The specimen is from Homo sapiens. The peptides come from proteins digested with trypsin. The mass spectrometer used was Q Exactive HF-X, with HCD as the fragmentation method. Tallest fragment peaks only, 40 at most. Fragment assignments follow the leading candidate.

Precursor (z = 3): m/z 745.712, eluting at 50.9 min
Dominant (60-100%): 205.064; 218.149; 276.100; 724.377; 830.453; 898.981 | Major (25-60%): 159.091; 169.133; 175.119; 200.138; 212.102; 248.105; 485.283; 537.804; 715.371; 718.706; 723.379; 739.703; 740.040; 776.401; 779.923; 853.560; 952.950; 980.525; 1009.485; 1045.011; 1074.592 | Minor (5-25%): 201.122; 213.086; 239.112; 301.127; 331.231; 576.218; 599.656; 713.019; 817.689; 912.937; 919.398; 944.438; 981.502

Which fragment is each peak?
y2-18 200.138, y2-17 201.122, b2 205.064, b3-64 212.102, y2 218.149, int(HT) 239.112, a3 248.105, b3 276.100, int(YH) 301.127, y3 331.231, y9^2 537.804, b5 576.218, y12^2 723.379, prec-64^3 724.377, prec-18^3 739.703, prec-17^3 740.040, y13^2 779.923, y14^2 830.453, y15^2 898.981, b8 919.398, b16-17^2 944.438, b16^2 952.950, y16^2 980.525, b17^2 1009.485, b18^2 1045.011, y9 1074.592

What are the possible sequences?
M(+15.99)GAYHTIELEPNRQFTLAK [0.99]

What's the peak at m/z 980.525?
For m/z 980.525, the assignment is y16^2: the last 16 residues (YHTIELEPNRQFTLAK), charge 2+.